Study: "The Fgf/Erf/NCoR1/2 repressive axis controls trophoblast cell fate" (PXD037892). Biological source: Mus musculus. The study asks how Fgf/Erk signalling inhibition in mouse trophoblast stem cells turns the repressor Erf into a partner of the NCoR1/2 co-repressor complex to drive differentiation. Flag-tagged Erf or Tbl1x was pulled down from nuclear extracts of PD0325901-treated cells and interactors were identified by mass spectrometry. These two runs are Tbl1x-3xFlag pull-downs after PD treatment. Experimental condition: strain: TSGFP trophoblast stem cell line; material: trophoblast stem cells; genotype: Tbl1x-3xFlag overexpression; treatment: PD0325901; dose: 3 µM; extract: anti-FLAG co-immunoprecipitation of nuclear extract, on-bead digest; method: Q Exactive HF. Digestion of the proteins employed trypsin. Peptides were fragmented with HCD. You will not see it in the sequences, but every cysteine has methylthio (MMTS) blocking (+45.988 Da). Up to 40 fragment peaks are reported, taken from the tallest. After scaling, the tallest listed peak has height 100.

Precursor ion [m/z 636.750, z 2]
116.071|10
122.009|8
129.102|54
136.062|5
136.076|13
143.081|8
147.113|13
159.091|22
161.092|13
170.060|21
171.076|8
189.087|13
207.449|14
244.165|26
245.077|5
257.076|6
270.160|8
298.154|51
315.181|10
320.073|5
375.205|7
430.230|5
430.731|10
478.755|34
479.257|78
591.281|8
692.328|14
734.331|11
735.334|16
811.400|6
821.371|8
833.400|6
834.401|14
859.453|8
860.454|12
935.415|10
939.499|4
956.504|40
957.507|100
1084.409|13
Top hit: STCNETSEMPK
Estimated probability: 99%
Next best: none in contention
Mods: only the fixed ones
Chemical formula: C48H81N13O21S3
Calculated monoisotopic mass: 1271.4832 Da
Bonds covered: 8 of 10
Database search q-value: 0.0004
From protein: Kinesin-like protein KIF20B (Kif20b, Q80WE4)
Precursor neutral mass: 1271.485 Da
Order not fixed by the main ion series: S1-T2, S7-E8
Annotated peaks:
- 129.102: y1-H2O
- 147.113: y1
- 161.092: a2
- 171.076: b2-H2O
- 189.087: b2
- 244.165: y2
- 320.073: b3-H2O
- 375.205: y3
- 591.281: y5
- 692.328: y6
- 821.371: y7
- 935.415: y8
- 1084.409: y9